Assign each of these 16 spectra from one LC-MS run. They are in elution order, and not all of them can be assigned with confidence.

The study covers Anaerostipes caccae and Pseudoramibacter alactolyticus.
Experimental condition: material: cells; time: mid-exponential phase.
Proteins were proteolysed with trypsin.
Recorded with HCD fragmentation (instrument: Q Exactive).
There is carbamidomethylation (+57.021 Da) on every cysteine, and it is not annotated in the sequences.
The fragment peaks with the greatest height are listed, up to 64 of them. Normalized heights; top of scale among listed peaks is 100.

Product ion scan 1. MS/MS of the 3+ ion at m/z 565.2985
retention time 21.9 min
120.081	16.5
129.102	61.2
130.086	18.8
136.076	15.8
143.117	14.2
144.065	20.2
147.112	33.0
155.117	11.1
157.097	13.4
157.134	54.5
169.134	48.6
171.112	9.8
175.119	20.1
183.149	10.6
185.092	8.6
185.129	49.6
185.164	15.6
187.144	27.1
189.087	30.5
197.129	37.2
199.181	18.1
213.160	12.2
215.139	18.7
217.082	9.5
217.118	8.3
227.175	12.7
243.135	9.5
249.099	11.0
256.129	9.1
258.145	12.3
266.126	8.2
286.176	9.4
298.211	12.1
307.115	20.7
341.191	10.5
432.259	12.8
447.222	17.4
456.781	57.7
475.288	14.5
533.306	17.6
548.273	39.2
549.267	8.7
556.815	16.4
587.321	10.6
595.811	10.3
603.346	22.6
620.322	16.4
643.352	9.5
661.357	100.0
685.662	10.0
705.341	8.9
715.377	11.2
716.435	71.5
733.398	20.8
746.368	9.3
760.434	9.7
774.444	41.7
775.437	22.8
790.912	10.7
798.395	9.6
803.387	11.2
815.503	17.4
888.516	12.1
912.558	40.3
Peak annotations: -
Proposed peptide: unknown
Neutral mass: 1692.874 Da

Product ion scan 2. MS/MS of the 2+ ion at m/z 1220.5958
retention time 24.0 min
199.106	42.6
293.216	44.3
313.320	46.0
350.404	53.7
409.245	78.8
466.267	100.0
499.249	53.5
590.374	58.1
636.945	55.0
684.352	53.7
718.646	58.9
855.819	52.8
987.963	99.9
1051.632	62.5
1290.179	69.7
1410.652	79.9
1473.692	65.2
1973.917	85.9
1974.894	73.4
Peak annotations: -
Proposed peptide: none found
Neutral mass: 2439.177 Da

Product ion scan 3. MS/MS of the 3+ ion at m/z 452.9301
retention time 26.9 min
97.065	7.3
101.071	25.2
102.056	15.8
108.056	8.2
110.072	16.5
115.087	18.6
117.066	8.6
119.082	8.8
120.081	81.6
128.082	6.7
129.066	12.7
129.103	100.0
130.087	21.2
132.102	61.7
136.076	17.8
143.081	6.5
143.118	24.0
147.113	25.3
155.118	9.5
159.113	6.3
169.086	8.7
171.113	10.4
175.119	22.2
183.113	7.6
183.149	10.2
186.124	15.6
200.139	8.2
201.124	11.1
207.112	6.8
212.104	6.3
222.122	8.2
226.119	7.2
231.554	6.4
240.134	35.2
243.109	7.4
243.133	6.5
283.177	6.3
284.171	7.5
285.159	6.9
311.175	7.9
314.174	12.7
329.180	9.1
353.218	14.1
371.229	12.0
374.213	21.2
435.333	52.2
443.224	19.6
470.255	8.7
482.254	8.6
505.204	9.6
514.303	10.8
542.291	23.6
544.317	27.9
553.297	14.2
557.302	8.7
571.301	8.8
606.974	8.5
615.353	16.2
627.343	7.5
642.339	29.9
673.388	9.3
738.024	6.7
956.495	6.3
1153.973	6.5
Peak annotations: -
Proposed peptide: no peptide assigned
Neutral mass: 1355.768 Da

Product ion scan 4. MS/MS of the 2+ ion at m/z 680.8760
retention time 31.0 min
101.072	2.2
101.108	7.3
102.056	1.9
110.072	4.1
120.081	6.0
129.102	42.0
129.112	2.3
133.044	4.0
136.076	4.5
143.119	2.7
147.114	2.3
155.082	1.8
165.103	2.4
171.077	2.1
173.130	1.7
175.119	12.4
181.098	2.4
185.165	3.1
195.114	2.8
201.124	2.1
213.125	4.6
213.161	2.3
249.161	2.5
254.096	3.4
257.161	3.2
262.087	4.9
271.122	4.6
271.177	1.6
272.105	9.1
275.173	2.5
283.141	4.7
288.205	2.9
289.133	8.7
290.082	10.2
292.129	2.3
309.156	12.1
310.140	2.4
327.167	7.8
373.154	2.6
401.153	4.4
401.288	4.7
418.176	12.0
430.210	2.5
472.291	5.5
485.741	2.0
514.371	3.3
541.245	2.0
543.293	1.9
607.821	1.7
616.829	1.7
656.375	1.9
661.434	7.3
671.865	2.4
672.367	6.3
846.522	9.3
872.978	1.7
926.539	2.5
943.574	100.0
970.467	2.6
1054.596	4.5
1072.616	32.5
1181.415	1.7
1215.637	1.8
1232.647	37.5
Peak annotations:
immonium Q: 101.072
a1+: 101.108
immonium E: 102.056
immonium F: 120.081
immonium C(cam): 133.044
int(PG): 155.082
y1+: 175.119
int(CE-CO): 262.087
b2-H2O+: 271.122
y2-NH3+: 271.177
b2-NH3+: 272.105
int(PGQ): 283.141
y2+: 288.205
b2+: 289.133
int(CE): 290.082
b3-NH3+: 401.153
y3+: 401.288
b3+: 418.176
int(PGQF): 430.210
y8++: 472.291
y4+: 514.371
int(PGQFI): 543.293
y10-H2O++: 607.821
y10++: 616.829
int(PGQFII): 656.375
y5+: 661.434
precursor-H2O++: 671.865
precursor-NH3++: 672.367
y7+: 846.522
y8-NH3+: 926.539
y8+: 943.574
y9-H2O+: 1054.596
y9+: 1072.616
y10+: 1232.647
Proposed peptide: KCEPGQFIIIR, 99%
Molecular formula: C61H101N17O16S; Matched intensity: 71%; Neutral mass: 1359.737 Da

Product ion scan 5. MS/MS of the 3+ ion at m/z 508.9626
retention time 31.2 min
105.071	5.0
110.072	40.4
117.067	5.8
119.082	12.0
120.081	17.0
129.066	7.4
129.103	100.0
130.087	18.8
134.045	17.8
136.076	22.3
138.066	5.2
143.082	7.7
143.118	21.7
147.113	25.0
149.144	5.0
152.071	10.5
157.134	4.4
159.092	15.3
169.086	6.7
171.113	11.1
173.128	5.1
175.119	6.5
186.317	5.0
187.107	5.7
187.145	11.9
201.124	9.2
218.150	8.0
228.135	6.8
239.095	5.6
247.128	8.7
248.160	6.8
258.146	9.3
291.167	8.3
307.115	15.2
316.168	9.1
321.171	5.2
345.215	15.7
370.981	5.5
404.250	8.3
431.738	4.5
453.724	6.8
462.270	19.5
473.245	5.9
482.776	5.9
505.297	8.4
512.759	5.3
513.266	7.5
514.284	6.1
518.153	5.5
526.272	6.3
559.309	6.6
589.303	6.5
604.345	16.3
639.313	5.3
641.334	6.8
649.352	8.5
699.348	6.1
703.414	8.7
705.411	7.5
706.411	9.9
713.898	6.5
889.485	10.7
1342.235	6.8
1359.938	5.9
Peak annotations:
immonium H: 110.072
immonium F: 120.081
y1-H2O+: 129.103
y1-NH3+: 130.087
y1+: 147.113
immonium W: 159.092
y2-NH3+: 201.124
y2+: 218.150
int(APF): 316.168
y4+: 462.270
y6+: 604.345
y12++: 649.352
y7+: 703.414
y8+: 889.485
Proposed peptide: VKGTIHWVAAPFAK, 98%
Molecular formula: C74H113N19O16; Matched intensity: 43%; Neutral mass: 1523.866 Da

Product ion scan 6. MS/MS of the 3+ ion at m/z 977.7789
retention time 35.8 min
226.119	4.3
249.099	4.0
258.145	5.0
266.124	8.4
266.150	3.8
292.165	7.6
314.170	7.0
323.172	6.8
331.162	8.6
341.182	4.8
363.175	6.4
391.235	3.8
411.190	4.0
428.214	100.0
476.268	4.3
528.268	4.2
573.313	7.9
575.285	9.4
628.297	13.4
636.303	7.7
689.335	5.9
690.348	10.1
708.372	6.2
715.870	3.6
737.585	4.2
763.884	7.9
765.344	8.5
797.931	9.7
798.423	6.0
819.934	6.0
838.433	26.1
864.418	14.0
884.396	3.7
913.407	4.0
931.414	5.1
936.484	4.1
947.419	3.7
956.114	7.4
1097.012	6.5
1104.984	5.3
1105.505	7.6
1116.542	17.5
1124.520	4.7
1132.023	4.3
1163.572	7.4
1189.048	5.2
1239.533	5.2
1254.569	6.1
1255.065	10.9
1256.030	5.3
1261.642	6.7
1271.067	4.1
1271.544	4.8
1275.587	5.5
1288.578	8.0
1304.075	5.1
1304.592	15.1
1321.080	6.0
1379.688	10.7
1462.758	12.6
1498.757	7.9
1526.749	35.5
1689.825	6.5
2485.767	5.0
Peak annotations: -
Proposed peptide: none found
Neutral mass: 2930.315 Da

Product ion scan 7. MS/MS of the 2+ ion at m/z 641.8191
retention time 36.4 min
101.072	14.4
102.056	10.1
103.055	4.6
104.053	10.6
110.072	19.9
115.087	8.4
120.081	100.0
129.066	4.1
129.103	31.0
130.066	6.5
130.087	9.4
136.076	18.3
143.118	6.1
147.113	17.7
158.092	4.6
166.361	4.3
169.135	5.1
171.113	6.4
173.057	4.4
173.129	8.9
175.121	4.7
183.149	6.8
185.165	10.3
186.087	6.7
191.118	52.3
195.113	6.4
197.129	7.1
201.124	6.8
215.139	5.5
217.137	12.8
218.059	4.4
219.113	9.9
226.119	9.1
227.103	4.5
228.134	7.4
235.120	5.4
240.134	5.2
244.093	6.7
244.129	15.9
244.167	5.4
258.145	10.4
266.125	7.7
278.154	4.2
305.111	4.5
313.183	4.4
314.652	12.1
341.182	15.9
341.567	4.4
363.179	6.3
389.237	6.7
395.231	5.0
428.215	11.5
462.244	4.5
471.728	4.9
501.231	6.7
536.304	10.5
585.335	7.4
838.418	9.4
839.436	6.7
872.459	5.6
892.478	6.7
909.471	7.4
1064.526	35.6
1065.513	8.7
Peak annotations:
immonium Q: 101.072
immonium E: 102.056
immonium F: 120.081
y1-H2O+: 129.103
y1-NH3+: 130.087
y1+: 147.113
a2+: 191.118
b2+: 219.113
y2-H2O+: 258.145
y3+: 389.237
y4+: 536.304
y7+: 892.478
y9+: 1064.526
Proposed peptide: AFGDDQIFIEK, 75%
Neutral mass: 1281.624 Da

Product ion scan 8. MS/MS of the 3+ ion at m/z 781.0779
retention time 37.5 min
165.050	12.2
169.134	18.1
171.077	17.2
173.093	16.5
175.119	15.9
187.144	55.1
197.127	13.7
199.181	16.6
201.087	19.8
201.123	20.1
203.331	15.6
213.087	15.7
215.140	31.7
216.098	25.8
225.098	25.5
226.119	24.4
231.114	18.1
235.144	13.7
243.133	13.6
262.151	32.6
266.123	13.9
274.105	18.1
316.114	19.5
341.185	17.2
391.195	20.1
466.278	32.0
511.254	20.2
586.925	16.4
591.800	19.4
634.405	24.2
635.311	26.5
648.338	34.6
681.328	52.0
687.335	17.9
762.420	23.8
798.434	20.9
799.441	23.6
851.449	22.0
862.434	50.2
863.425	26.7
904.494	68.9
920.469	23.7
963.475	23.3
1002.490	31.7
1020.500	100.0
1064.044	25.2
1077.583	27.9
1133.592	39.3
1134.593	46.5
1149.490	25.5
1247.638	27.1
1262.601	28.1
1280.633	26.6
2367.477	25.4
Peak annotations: -
Proposed peptide: unidentified
Neutral mass: 2340.212 Da

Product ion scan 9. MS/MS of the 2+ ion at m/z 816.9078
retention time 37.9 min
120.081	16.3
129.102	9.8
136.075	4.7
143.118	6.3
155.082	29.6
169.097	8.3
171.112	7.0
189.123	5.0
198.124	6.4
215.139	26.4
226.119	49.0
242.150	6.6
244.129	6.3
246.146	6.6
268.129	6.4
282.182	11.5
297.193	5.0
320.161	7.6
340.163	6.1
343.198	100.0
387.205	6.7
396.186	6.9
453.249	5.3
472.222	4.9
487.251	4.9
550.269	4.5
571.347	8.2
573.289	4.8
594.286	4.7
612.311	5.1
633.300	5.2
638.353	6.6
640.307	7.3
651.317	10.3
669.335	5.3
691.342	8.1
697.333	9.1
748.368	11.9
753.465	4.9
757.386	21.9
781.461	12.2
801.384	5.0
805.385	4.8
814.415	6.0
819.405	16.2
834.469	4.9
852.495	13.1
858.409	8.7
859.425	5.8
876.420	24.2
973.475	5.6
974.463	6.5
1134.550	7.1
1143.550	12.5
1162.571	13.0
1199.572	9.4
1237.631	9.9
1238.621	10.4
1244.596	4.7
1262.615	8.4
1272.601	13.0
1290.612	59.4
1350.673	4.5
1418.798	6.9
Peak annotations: -
Proposed peptide: no peptide assigned
Neutral mass: 1631.801 Da

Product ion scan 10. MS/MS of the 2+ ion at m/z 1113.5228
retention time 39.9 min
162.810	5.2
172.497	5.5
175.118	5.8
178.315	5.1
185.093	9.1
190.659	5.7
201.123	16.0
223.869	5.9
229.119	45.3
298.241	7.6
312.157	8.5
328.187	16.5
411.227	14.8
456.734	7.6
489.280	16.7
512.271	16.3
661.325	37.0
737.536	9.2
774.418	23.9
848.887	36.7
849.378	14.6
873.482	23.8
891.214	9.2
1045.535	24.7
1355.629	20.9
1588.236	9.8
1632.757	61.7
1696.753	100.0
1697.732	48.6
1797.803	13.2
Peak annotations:
y1+: 175.118
a2+: 201.123
b2+: 229.119
b3+: 328.187
b4-H2O+: 411.227
y4+: 489.280
b5-H2O+: 512.271
y6+: 661.325
y7+: 774.418
y15++: 848.887
y8+: 873.482
y10+: 1045.535
y12+: 1355.629
y15-CH4SO+: 1632.757
y15+: 1696.753
y16+: 1797.803
Proposed peptide: VEVTTPEDYM(ox)GDVIGDINSR, 99%
Molecular formula: C93H148N24O37S; Matched intensity: 76%; Neutral mass: 2225.031 Da

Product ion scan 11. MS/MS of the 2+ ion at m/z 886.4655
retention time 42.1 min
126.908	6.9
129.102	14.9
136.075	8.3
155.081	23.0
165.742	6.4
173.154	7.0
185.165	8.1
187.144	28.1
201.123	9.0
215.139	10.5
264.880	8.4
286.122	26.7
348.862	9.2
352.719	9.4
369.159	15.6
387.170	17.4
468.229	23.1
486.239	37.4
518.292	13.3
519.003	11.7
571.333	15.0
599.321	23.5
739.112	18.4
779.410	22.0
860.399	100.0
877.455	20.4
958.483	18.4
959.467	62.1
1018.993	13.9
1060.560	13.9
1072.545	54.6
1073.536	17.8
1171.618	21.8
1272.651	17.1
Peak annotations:
y1-H2O+: 129.102
int(PG): 155.081
a2+: 187.144
y2-NH3+: 201.123
b2+: 215.139
int(PGM): 286.122
int(PGMT): 387.170
int(PGMTV): 486.239
int(PGMTVI): 599.321
y8+: 860.399
precursor-H2O++: 877.455
y9+: 959.467
y10+: 1072.545
y11+: 1171.618
Proposed peptide: TIPGMTVIVPSDDVEAK, 90%
Molecular formula: C77H130N18O27S; Matched intensity: 63%; Neutral mass: 1770.916 Da

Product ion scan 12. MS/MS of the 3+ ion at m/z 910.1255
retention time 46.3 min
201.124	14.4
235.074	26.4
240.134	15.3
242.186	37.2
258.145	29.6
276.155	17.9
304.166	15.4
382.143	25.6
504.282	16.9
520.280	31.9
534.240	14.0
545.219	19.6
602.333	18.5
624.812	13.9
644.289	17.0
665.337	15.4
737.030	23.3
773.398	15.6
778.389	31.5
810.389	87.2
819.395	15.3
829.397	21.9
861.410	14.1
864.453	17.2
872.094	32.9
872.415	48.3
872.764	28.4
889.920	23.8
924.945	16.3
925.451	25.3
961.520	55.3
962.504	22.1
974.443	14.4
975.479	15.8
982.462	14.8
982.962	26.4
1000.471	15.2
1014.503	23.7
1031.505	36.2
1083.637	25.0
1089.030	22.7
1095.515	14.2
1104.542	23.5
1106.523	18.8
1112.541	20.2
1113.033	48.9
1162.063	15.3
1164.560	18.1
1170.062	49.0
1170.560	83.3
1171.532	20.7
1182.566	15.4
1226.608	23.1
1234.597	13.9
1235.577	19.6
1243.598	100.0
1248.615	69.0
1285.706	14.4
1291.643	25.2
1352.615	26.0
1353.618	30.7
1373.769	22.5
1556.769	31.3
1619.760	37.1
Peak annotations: -
Proposed peptide: not identified
Neutral mass: 2727.355 Da

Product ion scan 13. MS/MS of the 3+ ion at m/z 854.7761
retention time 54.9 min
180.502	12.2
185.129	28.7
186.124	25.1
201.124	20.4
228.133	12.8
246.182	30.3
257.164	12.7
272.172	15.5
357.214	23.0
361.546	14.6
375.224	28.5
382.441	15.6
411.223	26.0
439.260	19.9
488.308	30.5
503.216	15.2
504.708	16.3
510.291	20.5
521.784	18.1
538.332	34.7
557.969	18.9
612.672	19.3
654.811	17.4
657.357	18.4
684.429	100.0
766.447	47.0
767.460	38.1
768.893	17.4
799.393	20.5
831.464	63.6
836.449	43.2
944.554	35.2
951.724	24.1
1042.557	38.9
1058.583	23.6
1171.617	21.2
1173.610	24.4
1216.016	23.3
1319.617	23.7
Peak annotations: -
Proposed peptide: no reliable match
Neutral mass: 2561.306 Da

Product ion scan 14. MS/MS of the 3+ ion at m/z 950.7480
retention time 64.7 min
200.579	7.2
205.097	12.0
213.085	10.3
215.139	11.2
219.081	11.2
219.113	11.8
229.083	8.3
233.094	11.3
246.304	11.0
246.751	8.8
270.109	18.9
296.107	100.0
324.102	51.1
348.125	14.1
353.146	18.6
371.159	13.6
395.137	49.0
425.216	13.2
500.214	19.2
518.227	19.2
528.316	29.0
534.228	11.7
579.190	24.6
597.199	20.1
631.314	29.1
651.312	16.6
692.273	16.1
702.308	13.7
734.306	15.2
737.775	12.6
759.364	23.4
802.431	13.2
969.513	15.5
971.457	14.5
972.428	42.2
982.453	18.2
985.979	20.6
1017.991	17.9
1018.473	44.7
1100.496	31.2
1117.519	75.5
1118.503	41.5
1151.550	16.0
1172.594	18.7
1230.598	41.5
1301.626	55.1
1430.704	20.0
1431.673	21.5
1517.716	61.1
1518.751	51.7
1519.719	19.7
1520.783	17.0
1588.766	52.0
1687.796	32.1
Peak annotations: -
Proposed peptide: no confident match
Neutral mass: 2849.222 Da

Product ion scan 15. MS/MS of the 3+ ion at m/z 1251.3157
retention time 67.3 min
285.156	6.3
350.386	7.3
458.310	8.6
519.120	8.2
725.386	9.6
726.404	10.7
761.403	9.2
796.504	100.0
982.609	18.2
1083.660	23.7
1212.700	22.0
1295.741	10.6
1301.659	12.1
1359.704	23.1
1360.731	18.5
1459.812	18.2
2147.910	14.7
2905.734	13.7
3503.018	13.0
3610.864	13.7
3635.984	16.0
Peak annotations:
y4+: 458.310
b7-H2O+: 725.386
y7+: 796.504
y9+: 982.609
y10+: 1083.660
y11+: 1212.700
Proposed peptide: TEDGKIVYTCPLYGGTVLQDVVMETSVPQIAVLR, 60%
Neutral mass: 3750.925 Da

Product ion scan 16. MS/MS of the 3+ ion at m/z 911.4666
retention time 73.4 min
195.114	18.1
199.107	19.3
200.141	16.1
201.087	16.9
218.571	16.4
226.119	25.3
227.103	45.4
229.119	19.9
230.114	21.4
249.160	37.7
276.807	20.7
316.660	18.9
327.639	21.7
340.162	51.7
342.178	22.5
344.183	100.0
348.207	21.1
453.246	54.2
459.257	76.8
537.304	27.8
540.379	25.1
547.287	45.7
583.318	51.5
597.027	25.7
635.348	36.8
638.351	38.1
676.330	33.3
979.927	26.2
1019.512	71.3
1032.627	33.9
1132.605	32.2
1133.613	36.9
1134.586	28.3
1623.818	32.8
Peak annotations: -
Proposed peptide: no peptide assigned
Neutral mass: 2731.378 Da